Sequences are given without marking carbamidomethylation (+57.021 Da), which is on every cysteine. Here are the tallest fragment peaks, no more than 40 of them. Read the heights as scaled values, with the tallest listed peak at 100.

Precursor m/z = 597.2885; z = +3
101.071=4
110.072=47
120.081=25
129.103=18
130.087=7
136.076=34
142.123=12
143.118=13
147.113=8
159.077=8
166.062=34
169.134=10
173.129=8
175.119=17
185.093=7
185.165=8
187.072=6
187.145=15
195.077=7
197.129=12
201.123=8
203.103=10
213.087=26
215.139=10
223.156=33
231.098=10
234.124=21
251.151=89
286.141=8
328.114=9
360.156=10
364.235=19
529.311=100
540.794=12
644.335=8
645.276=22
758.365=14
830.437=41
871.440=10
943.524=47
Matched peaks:
| m/z | ion |
|---|---|
| 147.113 | y1 |
| 645.276 | y5 |
| 758.365 | y6 |
| 871.440 | y7 |
| 215.139 | b2 |
| 129.103 | y1-18 |
| 130.087 | y1-17 |
| 197.129 | b2-18 |
| 187.145 | a2 |
| 328.114 | int(DPD) |
| 360.156 | int(PDF) |
| 110.072 | imm. H |
| 120.081 | imm. F |
Best match: ITETDPDFLISNCHK (probable, 90%)
Chemical formula: C77H120N20O27S
Theoretical neutral mass: 1788.8352 Da
Precursor error: +4.7 ppm
Intensity explained: 26%
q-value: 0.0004
Source protein: Hercynylcysteine sulfoxide lyase (egt-2, A7UX13)
Protein positions: 233-247
Precursor neutral mass: 1788.844 Da
Order not fixed by the main ion series: I1-T2, E3-F8, S11-H14

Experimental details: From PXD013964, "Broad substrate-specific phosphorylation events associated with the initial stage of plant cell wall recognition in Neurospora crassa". This sample is of Neurospora crassa origin. Experimental condition: strain: FGSC 2489; genotype: wild type; medium: Vogel's salts, pre-grown on 2% sucrose; treatment: cellobiose; dose: 0.5%; time: 2 minute. The proteins underwent trypsin digestion. Mass spectrometer: Q Exactive.